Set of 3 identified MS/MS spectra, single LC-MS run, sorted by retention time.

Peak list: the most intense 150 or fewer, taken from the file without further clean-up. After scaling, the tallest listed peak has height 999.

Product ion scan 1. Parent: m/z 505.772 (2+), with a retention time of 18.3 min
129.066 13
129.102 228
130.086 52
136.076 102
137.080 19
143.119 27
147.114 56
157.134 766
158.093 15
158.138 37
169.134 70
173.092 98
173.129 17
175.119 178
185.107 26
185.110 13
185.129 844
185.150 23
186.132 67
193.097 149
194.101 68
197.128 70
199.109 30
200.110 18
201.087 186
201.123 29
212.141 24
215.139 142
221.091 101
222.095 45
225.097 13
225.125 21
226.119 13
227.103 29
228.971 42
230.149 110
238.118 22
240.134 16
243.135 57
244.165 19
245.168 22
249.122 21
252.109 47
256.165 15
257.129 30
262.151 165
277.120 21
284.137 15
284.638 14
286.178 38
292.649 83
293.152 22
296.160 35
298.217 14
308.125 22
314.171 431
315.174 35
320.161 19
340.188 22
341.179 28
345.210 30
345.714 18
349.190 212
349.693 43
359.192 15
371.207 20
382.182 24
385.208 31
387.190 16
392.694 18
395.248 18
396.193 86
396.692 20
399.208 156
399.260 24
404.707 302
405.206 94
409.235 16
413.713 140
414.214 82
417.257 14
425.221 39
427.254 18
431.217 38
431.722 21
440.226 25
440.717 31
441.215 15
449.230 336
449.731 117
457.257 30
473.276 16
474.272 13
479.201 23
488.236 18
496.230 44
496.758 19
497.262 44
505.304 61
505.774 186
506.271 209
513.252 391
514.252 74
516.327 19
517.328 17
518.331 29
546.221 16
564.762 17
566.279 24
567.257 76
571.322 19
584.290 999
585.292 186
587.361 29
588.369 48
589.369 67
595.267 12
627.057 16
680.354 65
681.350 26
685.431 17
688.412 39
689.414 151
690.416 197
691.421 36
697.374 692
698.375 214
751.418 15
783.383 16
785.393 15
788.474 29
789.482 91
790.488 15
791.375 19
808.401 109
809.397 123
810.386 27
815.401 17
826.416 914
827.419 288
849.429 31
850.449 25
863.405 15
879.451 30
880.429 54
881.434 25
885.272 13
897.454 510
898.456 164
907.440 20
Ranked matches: {"LAELANHSR": 0.99}
Backbone bonds with an ion: 8 of 8
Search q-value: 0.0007
Order taken from the database: none
Fragment matches:
157.134 → a2
158.093 → y1-NH3
158.138 → a2 isotope
173.092 → int. AE-CO
175.119 → y1
185.129 → b2
186.132 → b2 isotope
201.087 → int. AE
215.139 → int. EL-CO
225.097 → int. HS
225.125 → int. EL-H2O
243.135 → int. EL
252.109 → int. NH
257.129 → y4++
262.151 → y2
284.137 → y5-NH3++
286.178 → a3
292.649 → y5++
293.152 → y5++ isotope
296.160 → b3-H2O
314.171 → b3
315.174 → b3 isotope
340.188 → y6-H2O++
349.190 → y6++
349.693 → y6++ isotope
382.182 → y3-NH3
385.208 → int. AELA
399.208 → y3
399.260 → a4
404.707 → y7-H2O++
405.206 → y7-H2O++ isotope
413.713 → y7++
414.214 → y7++ isotope
427.254 → b4
440.226 → y8-H2O++
440.717 → y8-NH3++
441.215 → y8-NH3++ isotope
449.230 → y8++
449.731 → y8++ isotope
496.230 → y4-NH3
497.262 → precursor-NH3++
505.774 → precursor++
506.271 → precursor++ isotope
513.252 → y4
514.252 → y4 isotope
566.279 → y5-H2O
584.290 → y5
585.292 → y5 isotope
697.374 → y6
698.375 → y6 isotope
808.401 → y7-H2O
809.397 → y7-NH3
826.416 → y7
827.419 → y7 isotope
879.451 → y8-H2O
880.429 → y8-NH3
881.434 → y8-NH3 isotope
897.454 → y8
898.456 → y8 isotope

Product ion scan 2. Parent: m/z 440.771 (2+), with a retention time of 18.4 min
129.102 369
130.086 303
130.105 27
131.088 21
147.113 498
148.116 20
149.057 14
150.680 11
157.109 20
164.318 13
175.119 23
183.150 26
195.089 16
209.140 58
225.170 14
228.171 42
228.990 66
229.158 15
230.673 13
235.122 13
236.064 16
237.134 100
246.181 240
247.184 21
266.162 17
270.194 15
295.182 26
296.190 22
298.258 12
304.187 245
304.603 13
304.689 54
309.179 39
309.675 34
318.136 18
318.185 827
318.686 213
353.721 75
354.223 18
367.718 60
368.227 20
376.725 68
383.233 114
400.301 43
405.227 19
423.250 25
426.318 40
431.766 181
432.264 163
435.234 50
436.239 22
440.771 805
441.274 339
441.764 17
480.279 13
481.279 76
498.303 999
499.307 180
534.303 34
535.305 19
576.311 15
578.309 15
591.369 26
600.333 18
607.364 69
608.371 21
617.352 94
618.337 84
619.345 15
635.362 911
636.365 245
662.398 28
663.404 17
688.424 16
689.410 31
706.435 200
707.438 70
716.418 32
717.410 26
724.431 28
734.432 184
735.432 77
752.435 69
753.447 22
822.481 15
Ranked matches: {"RLIDHVK": 0.95}
Backbone bonds with an ion: 5 of 6
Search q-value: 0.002
Order taken from the database: I3-D4
Fragment matches:
129.102 → y1-H2O
130.086 → y1-NH3
130.105 → y1-H2O isotope
131.088 → y1-NH3 isotope
147.113 → y1
148.116 → y1 isotope
209.140 → int. HV-CO
228.171 → y2-H2O
229.158 → y2-NH3
237.134 → int. HV
246.181 → y2
247.184 → y2 isotope
270.194 → b2
309.179 → b5-H2O++
309.675 → b5-NH3++
318.185 → b5++
318.686 → b5++ isotope
367.718 → b6++
431.766 → precursor-H2O++
432.264 → precursor-H2O++ isotope
440.771 → precursor++
441.274 → precursor++ isotope
481.279 → b4-NH3
498.303 → b4
499.307 → b4 isotope
607.364 → a5
608.371 → a5 isotope
617.352 → b5-H2O
618.337 → b5-NH3
619.345 → b5-NH3 isotope
635.362 → b5
636.365 → b5 isotope
706.435 → a6
707.438 → a6 isotope
716.418 → b6-H2O
717.410 → b6-NH3
724.431 → y6
734.432 → b6
735.432 → b6 isotope

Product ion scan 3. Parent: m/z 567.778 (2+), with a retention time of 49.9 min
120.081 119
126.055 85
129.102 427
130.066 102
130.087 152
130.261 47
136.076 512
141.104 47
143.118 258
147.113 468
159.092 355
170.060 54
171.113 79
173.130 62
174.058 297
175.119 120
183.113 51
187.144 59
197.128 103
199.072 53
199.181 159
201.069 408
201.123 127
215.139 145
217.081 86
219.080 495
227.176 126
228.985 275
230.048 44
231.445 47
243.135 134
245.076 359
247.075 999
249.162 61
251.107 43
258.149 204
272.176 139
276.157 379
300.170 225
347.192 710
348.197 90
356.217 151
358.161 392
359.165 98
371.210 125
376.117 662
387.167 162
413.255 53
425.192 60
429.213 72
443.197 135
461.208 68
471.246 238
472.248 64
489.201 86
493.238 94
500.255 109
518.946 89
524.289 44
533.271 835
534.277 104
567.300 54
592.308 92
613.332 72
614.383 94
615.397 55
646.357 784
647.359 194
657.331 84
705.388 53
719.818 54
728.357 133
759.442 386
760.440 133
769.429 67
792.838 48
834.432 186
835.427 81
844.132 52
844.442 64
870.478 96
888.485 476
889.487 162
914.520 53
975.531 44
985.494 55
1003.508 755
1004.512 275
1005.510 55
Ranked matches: {"MDEILWAEK": 0.99}
Backbone bonds with an ion: 8 of 8
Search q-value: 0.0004
Order taken from the database: none
Fragment matches:
129.102 → y1-H2O
130.087 → y1-NH3
147.113 → y1
159.092 → W immonium
199.181 → int. IL-CO
215.139 → int. EI-CO
217.081 → int. DE-CO
219.080 → a2
227.176 → int. IL
243.135 → int. EI
245.076 → int. DE
247.075 → b2
258.149 → y2-H2O
272.176 → int. LW-CO
276.157 → y2
300.170 → int. LW
347.192 → y3
348.197 → y3 isotope
356.217 → int. EIL
358.161 → int. DEI
359.165 → int. DEI isotope
371.210 → int. LWA
376.117 → b3
387.167 → int. WAE
413.255 → int. ILW
461.208 → a4
471.246 → int. DEIL
472.248 → int. DEIL isotope
489.201 → b4
533.271 → y4
534.277 → y4 isotope
646.357 → y5
647.359 → y5 isotope
759.442 → y6
760.440 → y6 isotope
870.478 → y7-H2O
888.485 → y7
889.487 → y7 isotope
985.494 → y8-H2O
1003.508 → y8
1004.512 → y8 isotope
1005.510 → y8 2nd isotope

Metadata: Sample conditions: organism: Metallosphaera javensis and Candidatus Micrarchaeota ARM-1; material: whole cells; treatment: co-culture with symbiont ARM-1. The proteins underwent trypsin digestion. The peptide ions were fragmented by HCD; the mass spectrometer was Orbitrap Exploris 480.